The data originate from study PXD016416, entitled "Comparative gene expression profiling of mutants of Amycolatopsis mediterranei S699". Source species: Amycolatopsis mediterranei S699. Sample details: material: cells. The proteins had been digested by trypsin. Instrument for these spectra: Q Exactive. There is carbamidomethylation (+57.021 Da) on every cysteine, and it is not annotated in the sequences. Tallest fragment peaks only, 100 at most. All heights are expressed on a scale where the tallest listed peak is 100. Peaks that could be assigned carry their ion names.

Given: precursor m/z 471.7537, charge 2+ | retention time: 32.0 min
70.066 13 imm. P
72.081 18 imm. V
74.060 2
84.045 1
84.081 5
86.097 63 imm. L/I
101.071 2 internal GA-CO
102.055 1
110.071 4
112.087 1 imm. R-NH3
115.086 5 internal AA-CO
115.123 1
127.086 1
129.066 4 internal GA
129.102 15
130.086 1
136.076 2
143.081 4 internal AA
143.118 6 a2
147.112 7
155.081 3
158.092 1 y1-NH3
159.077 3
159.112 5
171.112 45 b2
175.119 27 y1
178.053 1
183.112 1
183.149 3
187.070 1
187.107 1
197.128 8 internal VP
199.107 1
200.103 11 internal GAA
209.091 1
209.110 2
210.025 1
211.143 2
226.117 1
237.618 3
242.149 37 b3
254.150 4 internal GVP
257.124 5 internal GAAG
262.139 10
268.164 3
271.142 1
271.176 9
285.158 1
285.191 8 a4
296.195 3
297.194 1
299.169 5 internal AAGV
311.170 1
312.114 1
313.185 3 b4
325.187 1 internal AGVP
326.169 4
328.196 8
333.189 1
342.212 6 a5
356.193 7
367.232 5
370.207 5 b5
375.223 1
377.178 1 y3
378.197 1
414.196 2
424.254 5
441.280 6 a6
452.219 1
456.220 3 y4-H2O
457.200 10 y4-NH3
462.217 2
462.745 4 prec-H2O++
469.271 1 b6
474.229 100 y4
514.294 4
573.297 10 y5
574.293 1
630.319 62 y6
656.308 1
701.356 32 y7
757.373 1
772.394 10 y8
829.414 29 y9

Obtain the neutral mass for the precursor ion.
Applying (m/z − 1.00728) × 2 yields 941.493 Da.

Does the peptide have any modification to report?
No, none to report.

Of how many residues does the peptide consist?
It contains 10 residues.

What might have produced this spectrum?
  LGAAGVPSDR (99%)

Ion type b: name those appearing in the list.
b2, b3, b4, b5 and b6.

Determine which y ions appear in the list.
y1, y3, y4, y5, y6, y7, y8 and y9.